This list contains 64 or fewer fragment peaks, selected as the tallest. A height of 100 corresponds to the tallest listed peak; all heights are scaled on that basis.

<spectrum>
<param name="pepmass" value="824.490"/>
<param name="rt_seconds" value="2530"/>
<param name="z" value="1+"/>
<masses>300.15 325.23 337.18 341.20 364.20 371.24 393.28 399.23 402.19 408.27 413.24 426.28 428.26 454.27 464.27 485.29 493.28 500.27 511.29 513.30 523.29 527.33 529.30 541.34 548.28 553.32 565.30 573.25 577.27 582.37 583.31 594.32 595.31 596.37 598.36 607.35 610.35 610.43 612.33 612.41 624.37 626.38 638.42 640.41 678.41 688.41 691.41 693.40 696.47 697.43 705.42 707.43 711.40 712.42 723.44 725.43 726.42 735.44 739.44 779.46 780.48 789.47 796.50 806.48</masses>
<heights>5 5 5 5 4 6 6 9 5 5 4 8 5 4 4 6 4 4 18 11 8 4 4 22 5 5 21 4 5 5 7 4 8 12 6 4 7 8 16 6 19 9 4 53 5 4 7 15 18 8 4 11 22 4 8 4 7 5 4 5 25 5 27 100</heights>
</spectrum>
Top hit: PSVLGVGPV
Posterior probability: 98%
Modified residues: none; Source protein: Actin nucleation-promoting factor WASL (WASL, O00401); Organism: Homo sapiens; Observed mass: 823.483 Da
Explained peaks: precursor-H2O = 806.48, y7 = 640.41, y6 = 541.34, b8 = 707.43, a5 = 426.28, b7 = 610.35, y4 = 371.24, a7 = 582.37, b6 = 553.32, y5 = 428.26, b5 = 454.27

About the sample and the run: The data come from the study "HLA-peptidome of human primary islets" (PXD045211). Sample organism: Homo sapiens. Keep in mind that nobody digested this sample with a protease before measuring it. The instrument was timsTOF SCP.